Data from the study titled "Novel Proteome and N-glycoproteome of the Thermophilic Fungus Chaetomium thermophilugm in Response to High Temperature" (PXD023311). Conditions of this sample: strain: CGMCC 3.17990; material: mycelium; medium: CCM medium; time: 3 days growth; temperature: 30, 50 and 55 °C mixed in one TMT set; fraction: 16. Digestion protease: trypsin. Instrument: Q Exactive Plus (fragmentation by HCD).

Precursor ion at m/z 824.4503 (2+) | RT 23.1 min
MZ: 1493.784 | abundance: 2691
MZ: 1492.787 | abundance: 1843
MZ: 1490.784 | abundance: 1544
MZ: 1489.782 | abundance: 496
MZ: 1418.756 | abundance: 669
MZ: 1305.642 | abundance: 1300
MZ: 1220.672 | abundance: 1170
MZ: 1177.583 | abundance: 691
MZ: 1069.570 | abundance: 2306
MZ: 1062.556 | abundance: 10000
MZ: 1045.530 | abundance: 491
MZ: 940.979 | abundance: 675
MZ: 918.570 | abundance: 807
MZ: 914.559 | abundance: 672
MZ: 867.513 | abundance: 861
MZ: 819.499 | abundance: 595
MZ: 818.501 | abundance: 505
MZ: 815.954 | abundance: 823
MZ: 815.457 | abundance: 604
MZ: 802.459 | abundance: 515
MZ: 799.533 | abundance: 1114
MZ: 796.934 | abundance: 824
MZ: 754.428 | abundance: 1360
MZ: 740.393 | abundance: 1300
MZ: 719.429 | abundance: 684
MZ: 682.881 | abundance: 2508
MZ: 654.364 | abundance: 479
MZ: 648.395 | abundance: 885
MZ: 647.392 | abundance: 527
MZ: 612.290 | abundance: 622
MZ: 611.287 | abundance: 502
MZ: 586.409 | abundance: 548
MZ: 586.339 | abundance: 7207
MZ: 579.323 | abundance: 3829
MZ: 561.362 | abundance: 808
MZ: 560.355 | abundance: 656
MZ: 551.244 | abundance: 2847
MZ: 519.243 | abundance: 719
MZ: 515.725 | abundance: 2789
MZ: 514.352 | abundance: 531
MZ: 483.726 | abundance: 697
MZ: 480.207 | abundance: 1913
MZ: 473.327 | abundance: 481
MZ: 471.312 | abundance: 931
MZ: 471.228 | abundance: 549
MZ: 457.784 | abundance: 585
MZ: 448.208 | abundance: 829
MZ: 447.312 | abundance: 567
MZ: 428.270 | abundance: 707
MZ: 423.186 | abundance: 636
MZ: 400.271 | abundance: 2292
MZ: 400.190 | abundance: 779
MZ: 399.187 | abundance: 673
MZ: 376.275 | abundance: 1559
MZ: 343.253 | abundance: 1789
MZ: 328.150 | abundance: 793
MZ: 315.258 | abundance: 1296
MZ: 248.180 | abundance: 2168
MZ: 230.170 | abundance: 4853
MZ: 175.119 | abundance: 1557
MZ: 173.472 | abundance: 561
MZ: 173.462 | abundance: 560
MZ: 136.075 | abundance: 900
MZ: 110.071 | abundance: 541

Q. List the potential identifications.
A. [+229.1629]-IQDPALSDYQIR
Reliability: 99%

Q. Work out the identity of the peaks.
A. 1062.556: y9 | 586.339: b3 | 230.170: whole tag | 579.323: y4 | 1069.570: b8 | 343.253: b1 | 175.119: y1 | 754.428: b5 | 1305.642: y11 | 315.258: a1 | 471.312: b2 | 136.075: Y immonium | 867.513: b6 | 1177.583: y10 | 1045.530: y9-NH3